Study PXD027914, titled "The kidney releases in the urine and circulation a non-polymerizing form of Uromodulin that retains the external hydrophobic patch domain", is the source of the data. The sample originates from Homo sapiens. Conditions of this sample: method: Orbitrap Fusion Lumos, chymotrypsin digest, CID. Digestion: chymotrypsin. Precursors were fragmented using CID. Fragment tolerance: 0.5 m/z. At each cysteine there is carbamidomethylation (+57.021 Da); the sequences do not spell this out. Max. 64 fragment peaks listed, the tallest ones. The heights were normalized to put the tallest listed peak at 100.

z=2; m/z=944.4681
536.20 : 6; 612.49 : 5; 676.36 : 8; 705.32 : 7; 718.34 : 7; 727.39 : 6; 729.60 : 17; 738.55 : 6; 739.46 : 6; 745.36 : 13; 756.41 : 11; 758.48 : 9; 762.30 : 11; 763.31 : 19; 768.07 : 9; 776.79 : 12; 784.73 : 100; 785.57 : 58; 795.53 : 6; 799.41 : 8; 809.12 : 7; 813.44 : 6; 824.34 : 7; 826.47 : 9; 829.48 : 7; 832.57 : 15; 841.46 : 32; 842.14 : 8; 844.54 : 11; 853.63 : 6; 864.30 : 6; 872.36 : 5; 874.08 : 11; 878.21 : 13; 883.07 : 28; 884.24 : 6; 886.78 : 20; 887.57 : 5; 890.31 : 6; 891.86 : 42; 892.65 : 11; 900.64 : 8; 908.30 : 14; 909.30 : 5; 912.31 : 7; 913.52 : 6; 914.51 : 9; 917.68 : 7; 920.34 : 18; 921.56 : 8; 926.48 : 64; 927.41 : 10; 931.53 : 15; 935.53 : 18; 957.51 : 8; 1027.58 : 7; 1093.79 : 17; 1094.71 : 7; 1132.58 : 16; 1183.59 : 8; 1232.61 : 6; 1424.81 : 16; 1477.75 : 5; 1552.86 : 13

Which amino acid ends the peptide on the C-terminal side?
Serine, written S.

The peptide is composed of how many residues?
It contains 18 residues.

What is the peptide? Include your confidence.
SLAQEQVGGSPEKLQETS
Confidence: confident, 99%
Next best: n/a

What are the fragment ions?
891.86 = b17^2 or y17-18^2 | 841.46 = b16^2 | 935.53 = precursor-18^2 | 1424.81 = b14 | 1132.58 = y11 | 931.53 = y8 | 1552.86 = b15 | 745.36 = y14^2 | 756.41 = b7 | 844.54 = y16^2 | 914.51 = y8-17 | 1183.59 = b12 | 957.51 = b10 | 809.12 = y15^2 | 705.32 = y6 | 795.53 = b8-18 | 739.46 = b7-17 | 813.44 = b8 | 738.55 = b7-18